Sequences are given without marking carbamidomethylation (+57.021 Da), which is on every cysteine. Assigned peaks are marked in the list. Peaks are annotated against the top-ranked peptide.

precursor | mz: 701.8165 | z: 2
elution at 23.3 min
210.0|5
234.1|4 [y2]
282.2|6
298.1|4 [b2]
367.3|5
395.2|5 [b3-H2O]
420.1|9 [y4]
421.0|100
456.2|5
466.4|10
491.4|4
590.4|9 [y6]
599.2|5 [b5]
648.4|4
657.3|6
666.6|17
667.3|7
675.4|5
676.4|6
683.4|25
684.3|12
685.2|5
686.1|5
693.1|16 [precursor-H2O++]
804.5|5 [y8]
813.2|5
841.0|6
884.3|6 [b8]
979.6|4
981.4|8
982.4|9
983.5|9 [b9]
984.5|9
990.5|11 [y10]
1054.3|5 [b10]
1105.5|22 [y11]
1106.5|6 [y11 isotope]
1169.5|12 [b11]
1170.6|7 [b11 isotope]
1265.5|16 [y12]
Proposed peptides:
1. HCDGETLAVADSK (firm)
Modifications: only the fixed ones | Molecular formula: C56H91N17O23S | Monoisotopic mass: 1401.6194 Da | Mass error: -0.7 ppm | Neutral mass: 1401.618 Da

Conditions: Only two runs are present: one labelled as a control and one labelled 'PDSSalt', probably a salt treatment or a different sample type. Enzyme: trypsin. Fragmentation used: CID. Expect fragment mass errors of up to 0.5 m/z.